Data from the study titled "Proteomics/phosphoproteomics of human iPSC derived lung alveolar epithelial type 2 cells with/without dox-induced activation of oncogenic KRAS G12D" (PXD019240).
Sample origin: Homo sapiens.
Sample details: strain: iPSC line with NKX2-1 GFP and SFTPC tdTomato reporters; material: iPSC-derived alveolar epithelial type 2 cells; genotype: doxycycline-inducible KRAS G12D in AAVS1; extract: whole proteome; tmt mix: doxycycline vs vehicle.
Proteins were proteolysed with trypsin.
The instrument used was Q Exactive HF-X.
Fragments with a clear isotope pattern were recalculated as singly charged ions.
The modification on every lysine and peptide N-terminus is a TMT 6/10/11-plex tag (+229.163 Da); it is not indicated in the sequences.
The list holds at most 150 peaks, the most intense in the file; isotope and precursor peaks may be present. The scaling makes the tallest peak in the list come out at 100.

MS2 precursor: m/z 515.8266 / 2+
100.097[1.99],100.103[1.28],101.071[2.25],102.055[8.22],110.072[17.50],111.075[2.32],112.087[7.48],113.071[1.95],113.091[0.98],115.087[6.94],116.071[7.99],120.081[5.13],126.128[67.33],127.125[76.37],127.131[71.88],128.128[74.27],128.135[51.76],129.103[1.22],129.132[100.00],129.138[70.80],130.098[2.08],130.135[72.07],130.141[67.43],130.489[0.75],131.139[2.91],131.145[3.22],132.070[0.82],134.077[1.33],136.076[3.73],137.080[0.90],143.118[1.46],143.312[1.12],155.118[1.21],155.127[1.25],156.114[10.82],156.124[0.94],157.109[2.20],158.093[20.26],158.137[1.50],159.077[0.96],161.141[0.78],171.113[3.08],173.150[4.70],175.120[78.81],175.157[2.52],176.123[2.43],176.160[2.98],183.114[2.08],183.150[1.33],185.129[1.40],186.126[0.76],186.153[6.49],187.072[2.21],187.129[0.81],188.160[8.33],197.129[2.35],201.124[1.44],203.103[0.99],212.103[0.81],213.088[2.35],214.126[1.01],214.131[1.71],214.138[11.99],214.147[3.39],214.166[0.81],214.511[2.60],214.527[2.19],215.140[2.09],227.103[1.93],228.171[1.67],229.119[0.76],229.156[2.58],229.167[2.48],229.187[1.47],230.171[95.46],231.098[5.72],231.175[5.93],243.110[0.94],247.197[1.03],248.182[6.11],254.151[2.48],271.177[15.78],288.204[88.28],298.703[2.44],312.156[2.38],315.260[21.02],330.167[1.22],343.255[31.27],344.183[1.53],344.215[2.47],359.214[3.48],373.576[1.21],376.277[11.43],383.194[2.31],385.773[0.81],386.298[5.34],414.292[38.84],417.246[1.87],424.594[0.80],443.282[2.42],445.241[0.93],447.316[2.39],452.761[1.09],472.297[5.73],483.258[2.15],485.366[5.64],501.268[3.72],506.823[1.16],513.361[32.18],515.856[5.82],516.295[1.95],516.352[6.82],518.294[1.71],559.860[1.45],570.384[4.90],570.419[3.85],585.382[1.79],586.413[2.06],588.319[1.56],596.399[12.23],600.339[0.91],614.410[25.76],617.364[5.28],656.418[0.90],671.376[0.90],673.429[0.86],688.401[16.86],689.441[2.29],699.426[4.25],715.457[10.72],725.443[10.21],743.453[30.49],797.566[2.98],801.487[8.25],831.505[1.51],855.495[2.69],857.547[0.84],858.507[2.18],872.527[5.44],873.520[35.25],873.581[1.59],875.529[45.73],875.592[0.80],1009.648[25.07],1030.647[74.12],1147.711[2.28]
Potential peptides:
1. LAVTELR [almost certain, 98%]
Modifications: only the fixed ones | Calculated monoisotopic mass: 1029.6385 Da | Explained intensity: 78% | Bond coverage: 6 of 6 | Precursor neutral mass: 1029.639 Da | Residues whose order the peaks leave open: none
Labelled peaks:
m/z 175.120: y1
m/z 288.204: y2
m/z 417.246: y3
m/z 518.294: y4
m/z 617.364: y5
m/z 688.401: y6
m/z 343.255: b1
m/z 414.292: b2
m/z 513.361: b3
m/z 614.410: b4
m/z 743.453: b5
m/z 157.109: y1-H2O
m/z 158.093: y1-NH3
m/z 271.177: y2-NH3
m/z 501.268: y4-NH3
m/z 600.339: y5-NH3
m/z 671.376: y6-NH3
m/z 596.399: b4-H2O
m/z 725.443: b5-H2O
m/z 315.260: a1
m/z 386.298: a2
m/z 485.366: a3
m/z 586.413: a4
m/z 715.457: a5
m/z 506.823: parent-H2O 2+
m/z 1030.647: parent
m/z 143.118: internal AV-CO
m/z 171.113: internal AV
m/z 183.114: internal VT-H2O
m/z 201.124: internal VT
m/z 203.103: internal TE-CO
m/z 213.088: internal TE-H2O
m/z 231.098: internal TE
m/z 312.156: internal VTE-H2O
m/z 330.167: internal VTE
m/z 344.183: internal TEL
m/z 102.055: imm E
m/z 112.087: imm R-NH3
m/z 230.171: tag ion
m/z 126.128: reporter
m/z 127.125: reporter
m/z 127.131: reporter
m/z 128.128: reporter
m/z 128.135: reporter
m/z 129.132: reporter
m/z 129.138: reporter
m/z 130.135: reporter
m/z 130.141: reporter
m/z 131.139: reporter
m/z 131.145: reporter
m/z 113.091: imm R-NH3 isotope
m/z 176.123: y1 isotope
m/z 231.175: tag ion isotope